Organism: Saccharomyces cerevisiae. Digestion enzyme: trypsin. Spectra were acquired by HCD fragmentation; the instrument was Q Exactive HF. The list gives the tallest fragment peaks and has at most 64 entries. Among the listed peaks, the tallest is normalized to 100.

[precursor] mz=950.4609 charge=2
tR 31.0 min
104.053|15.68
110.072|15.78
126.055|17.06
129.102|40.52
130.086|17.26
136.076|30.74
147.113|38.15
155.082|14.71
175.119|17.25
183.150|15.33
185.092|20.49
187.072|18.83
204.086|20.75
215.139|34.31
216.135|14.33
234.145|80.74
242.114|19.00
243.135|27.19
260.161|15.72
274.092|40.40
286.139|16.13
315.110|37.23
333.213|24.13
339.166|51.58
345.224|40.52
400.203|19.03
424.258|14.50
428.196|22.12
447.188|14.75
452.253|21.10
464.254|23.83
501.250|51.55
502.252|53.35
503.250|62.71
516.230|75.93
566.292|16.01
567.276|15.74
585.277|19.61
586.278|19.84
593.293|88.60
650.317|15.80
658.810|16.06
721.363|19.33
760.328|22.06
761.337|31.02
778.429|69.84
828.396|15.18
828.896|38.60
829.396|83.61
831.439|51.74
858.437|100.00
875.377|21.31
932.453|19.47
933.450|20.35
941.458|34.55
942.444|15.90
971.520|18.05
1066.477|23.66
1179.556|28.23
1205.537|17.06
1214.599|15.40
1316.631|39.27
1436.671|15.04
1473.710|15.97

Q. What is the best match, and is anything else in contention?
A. EGVANLHLDEATGEMVSK
ID confidence: 99%
Alternative assignments: none

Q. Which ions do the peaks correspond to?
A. 593.29 -> y5; 234.15 -> y2; 339.17 -> b4-H2O; 129.10 -> y1-H2O; 147.11 -> y1; 941.46 -> precursor-H2O 2+; 1179.56 -> y11; 333.21 -> y3; 464.25 -> y4; 1066.48 -> y10; 933.45 -> b9-NH3 iso1; 932.45 -> b9-NH3; 721.36 -> b7; 187.07 -> b2; 130.09 -> y1-NH3; 286.14 -> b3; 658.81 -> y12 2+; 566.29 -> b6-H2O; 650.32 -> y6; 110.07 -> H immonium; 567.28 -> b6-NH3; 104.05 -> M immonium; 1436.67 -> b14; 447.19 -> int. EMVS; 216.14 -> y2-H2O

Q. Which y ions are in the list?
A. y1, y2, y3, y4, y5, y6, y10, y11 and y12.

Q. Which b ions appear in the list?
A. b2, b3, b7 and b14.

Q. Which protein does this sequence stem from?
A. Lysine--tRNA ligase, cytoplasmic (KRS1, P15180), residues 12 to 29.

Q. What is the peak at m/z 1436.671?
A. Assignment for m/z 1436.671: b14, i.e. the first 14 residues (EGVANLHLDEATGE), charge 1+.